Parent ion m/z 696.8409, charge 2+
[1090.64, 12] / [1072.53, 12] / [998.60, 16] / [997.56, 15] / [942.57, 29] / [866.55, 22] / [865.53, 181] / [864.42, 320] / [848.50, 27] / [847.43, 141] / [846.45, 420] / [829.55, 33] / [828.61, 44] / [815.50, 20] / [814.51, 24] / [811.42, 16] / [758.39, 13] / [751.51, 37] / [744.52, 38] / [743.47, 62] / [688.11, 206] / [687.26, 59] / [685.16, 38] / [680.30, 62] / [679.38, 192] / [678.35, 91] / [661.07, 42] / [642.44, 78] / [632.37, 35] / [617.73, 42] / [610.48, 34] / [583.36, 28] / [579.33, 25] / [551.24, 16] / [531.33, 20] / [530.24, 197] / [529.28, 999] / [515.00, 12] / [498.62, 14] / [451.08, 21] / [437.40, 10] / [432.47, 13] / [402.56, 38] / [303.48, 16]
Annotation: 529.28 is y4, 642.44 is y5 +I, 743.47 is y6 +T, 814.51 is y7 +A, 942.57 is y8 +Q, 579.33 is b5, 751.51 is b7 +AT, 864.42 is b8 +I, 632.37 is b6-H2O, 846.45 is b8-H2O, 1072.53 is b10-H2O, 688.11 is precursor-H2O^2, 530.24 is y4 iso1, 744.52 is y6 iso1, 865.53 is b8 iso1
Ranked matches:
  ASYEQATIPEQR [99%]
Chemical formula: C59H93N17O22; Explained intensity: 71%; Bonds covered: 5 of 11; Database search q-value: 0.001; Protein: Slr0818 protein (slr0818, P74054); Location: 242-253; Organism: Synechocystis sp.; Observed mass: 1391.667 Da; Order not shown by the fragments: A1-E4, P9-R12

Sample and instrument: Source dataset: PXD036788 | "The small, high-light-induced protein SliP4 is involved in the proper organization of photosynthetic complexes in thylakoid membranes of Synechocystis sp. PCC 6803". Species: Synechocystis sp. PCC 6803. Proteins were proteolysed with trypsin. The mass spectrometer used for acquisition was LTQ Orbitrap Velos. Fragments were measured at unit resolution, so match them within 0.5 m/z.